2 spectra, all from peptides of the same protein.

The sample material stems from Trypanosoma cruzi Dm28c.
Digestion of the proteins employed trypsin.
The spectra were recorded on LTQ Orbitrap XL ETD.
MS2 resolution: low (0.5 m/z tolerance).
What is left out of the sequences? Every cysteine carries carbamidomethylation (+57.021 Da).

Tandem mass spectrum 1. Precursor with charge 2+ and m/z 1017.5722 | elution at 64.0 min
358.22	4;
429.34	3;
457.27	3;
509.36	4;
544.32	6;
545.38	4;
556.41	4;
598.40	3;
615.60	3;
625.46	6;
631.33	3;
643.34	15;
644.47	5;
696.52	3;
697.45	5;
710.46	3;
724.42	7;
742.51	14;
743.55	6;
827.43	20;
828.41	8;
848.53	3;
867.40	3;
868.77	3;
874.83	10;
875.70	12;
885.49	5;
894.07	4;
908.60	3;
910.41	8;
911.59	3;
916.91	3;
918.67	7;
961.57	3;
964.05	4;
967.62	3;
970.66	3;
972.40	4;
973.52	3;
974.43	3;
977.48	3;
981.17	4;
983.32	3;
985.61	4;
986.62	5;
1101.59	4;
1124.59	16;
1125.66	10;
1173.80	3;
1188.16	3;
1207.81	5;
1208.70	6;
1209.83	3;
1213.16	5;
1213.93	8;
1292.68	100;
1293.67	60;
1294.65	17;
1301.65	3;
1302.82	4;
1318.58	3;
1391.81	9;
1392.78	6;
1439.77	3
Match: VVSPLFVPAPSIPVSGPAGSR (secure, 99%)
Peak annotations: 544.32 (y6), 598.40 (y13 2+), 625.46 (b6-H2O), 631.33 (y7), 643.34 (b6), 644.47 (b6 13C), 696.52 (y15 2+), 724.42 (b7-H2O), 742.51 (b7), 743.55 (b7 13C), 827.43 (y9), 828.41 (y9 13C), 874.83 (y18 2+), 1124.59 (y12), 1125.66 (y12 13C), 1207.81 (b12), 1292.68 (y14), 1293.67 (y14 13C), 1391.81 (y15), 1392.78 (y15 13C)

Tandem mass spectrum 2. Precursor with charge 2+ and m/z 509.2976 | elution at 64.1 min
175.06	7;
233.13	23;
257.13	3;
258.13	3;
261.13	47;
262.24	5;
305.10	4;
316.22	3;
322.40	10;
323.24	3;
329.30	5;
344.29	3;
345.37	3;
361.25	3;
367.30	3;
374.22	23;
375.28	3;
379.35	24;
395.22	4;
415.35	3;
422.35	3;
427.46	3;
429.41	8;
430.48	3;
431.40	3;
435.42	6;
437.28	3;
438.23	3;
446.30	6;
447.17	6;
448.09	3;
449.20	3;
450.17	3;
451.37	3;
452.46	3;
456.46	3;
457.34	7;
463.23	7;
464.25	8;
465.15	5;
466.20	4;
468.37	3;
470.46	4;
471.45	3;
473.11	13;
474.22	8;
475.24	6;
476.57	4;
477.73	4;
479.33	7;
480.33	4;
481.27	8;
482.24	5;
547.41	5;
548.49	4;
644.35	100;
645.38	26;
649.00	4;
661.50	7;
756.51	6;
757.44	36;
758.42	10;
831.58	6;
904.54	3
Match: LFLPWVSR (secure, 99%)
Peak annotations: 175.06 (y1), 233.13 (a2), 261.13 (b2), 361.25 (y3), 374.22 (b3), 375.28 (b3 13C), 379.35 (y6 2+), 644.35 (y5), 645.38 (y5 13C), 756.51 (b6), 757.44 (y6), 758.42 (y6 13C), 904.54 (y7)

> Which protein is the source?
HEAT repeat-containing protein 1 (TCDM_07148, V5BF86).